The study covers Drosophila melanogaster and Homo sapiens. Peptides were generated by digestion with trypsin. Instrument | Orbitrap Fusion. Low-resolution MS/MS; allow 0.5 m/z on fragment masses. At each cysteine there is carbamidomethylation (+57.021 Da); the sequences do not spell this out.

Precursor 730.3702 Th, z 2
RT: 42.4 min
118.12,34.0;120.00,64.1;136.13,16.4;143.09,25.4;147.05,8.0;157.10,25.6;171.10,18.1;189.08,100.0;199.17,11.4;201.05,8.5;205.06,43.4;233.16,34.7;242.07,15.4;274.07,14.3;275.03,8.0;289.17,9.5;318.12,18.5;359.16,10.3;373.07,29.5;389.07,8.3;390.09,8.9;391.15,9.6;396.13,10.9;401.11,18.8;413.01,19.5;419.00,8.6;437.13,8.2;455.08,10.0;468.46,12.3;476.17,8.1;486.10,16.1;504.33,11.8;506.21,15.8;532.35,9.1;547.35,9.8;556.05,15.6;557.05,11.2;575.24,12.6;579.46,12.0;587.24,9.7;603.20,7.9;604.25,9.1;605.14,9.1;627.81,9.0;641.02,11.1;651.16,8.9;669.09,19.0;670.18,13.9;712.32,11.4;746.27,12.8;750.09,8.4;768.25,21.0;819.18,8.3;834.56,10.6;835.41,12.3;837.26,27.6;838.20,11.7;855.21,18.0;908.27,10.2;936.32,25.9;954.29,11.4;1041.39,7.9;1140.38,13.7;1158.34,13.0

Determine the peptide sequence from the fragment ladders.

A neutral mass of 1458.726 Da follows from the precursor at m/z 730.3702 with charge 2+.

y ions: C-terminus first, starting mass water plus a proton (19.018):
y1 118.12: +99.10 = V
y2 189.08: +70.96 = A
y4 359.16: +170.08 = possibly A + V, or G + L/I
y5 506.21: +147.05 = F
From the last y ion up to MH+: 953.52 = unidentified residues

b fragments, read from the N-terminus, starting with one proton (1.007):
b2 233.16: +232.15 = possibly M + T
b3 396.13: +162.97 = Y
b4 556.05: +159.92 = C(+57.02)
b5 669.09: +113.04 = L/I
b6 768.25: +99.16 = V
b7 855.21: +86.96 = S
b8 954.29: +99.08 = V
b10 1158.34: +204.05 = possibly F + G, or G + M(+15.99)
Subtract the last b ion from the whole peptide (MH+, less water): 283.38 = possibly P + W

b 1158.34 plus y 359.16 differs from the neutral mass plus two protons by 56.76 = G
b 1158.34 plus y 189.08 differs from the neutral mass plus two protons by 113.32 = L/I

Result: (232.15 Da)YCLVSVFGLAV, incomplete where a mass is shown. Leu and Ile weigh the same, so both are written L.

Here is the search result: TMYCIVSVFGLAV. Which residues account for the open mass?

- TM: calculated 232.088, observed 232.15
Calculated mass 1458.725 Da; observed 1458.726 Da.

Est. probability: 99%
Assignments: 118.12 y1 | 189.08 y2 | 359.16 y4 | 506.21 y5 | 233.16 b2 | 396.13 b3 | 556.05 b4 | 669.09 b5 | 768.25 b6 | 855.21 b7 | 954.29 b8 | 1158.34 b10 | 171.10 y2-H2O | 651.16 b5-H2O | 837.26 b7-H2O | 936.32 b8-H2O | 1140.38 b10-H2O | 205.06 a2 | 120.00 imm. F | 136.13 imm. Y | 838.20 b7-H2O isotope